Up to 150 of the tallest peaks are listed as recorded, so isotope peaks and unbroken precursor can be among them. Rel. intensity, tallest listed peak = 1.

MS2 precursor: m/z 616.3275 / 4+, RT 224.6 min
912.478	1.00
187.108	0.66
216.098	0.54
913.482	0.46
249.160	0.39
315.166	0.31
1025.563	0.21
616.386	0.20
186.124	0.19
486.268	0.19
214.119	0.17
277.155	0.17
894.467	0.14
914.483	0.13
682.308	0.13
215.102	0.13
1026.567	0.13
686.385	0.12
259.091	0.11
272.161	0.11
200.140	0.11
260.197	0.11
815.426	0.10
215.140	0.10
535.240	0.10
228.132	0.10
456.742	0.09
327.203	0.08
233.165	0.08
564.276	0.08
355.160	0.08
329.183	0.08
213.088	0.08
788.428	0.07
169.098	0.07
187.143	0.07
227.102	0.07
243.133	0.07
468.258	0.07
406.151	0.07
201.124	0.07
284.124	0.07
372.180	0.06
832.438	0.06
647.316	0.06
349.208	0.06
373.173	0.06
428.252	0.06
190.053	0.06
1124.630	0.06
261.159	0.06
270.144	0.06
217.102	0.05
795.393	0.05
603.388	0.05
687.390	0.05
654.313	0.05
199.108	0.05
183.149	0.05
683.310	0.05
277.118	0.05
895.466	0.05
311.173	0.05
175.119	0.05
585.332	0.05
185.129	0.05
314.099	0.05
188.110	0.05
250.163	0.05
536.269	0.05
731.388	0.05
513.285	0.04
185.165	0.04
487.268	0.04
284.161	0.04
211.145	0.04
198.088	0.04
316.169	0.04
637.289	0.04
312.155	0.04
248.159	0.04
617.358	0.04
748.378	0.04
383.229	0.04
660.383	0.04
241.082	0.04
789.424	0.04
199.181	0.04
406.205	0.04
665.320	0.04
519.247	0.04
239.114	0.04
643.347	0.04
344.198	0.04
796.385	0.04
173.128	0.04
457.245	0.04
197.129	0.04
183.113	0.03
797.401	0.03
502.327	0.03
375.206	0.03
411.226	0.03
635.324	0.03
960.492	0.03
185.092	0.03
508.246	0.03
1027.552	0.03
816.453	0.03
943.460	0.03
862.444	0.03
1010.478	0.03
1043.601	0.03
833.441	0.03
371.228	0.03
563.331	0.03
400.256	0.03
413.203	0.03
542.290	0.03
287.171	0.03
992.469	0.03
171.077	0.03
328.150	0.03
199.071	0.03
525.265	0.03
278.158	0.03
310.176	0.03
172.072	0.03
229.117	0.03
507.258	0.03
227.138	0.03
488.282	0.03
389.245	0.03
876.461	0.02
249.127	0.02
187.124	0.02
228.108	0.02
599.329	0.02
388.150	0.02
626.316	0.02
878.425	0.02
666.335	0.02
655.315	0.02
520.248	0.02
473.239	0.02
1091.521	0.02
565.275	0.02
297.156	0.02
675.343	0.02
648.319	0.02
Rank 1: YLEEFITNITNVLPETVHTTK (confident, 99%)
Molecular formula: C112H176N26O36
Theoretical neutral mass: 2461.2741 Da
Precursor mass error: +2.8 ppm
Backbone bonds with an ion: 14 of 20
Source protein: Exocyst complex component 6B (EXOC6B, Q9Y2D4)
Measured neutral mass: 2461.281 Da
Order taken from the database: Y1-L2, T7-N8, I9-N11, T20-K21
Fragment matches: y2 248.159, a2 249.160, a2 13C 250.163, b2 277.155, b2 13C 278.158, TNV-H2O internal 297.156, ITN-H2O internal 311.173, TNV internal 315.166, TNV internal 13C 316.169, NVL internal 327.203, PET internal 328.150, ITN internal 329.183, y3 349.208, ITNV internal 428.252, y8++ 456.742, y8++ 13C 457.245, y4-H2O 468.258, y4 486.268, y4 13C 487.268, y9++ 513.285, LEEF internal 519.247, LEEF internal 13C 520.248, b4 535.240, PETVH internal 564.276, PETVH internal 13C 565.275, y5 585.332, a5 654.313, a5 13C 655.315, b5 682.308, b5 13C 683.310, y6 686.385, y6 13C 687.390, b6 795.393, y7 815.426, b7-H2O 878.425, y8-H2O 894.467, y8-H2O 13C 895.466, y8 912.478, y8 13C 913.482, y8 13C2 914.483, b8-H2O 992.469, b8 1010.478, y9 1025.563, y9 13C 1026.567, y10 1124.630

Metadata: The origin of the sample is Homo sapiens. Sample conditions: material: cell line; strain: OVCAR5. The peptides come from proteins digested with trypsin. Fragmentation: HCD.